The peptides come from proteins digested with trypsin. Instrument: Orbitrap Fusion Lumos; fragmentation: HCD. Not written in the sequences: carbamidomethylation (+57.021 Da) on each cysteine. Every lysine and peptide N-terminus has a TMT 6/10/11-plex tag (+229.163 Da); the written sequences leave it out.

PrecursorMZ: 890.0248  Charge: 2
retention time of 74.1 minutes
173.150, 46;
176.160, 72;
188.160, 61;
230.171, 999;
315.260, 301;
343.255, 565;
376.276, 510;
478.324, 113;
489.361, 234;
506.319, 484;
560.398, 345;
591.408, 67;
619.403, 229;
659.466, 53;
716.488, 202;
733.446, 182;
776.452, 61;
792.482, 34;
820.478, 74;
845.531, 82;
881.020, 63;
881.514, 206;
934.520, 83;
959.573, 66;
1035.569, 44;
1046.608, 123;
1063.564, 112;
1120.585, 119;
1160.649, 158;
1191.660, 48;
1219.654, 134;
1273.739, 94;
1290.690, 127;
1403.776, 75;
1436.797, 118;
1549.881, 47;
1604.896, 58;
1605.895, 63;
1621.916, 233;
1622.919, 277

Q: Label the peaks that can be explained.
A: 230.171: intact tag, 315.260: a_1+, 343.255: b_1+, 376.276: y_1+, 478.324: a_2+, 489.361: y_2+, 506.319: b_2+, 560.398: y_3+, 591.408: a_3+, 619.403: b_3+, 659.466: y_4+, 716.488: y_5+, 733.446: b_4+, 792.482: a_5+, 820.478: b_5+, 845.531: y_6+, 881.020: p-H2O++, 881.514: p-NH3++, 934.520: b_6+, 959.573: y_7+, 1035.569: a_7+, 1046.608: y_8+, 1063.564: b_7+, 1120.585: b_8+, 1160.649: y_9+, 1191.660: a_9+, 1219.654: b_9+, 1273.739: y_10+, 1290.690: b_10+, 1403.776: b_11+, 1436.797: y_11+

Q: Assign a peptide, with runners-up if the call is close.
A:
1. LYLNSNEGVAIK [0.99]

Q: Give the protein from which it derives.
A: DUF2971 domain-containing protein (Synpcc7942_0761, Q31Q76), residues 106 to 117.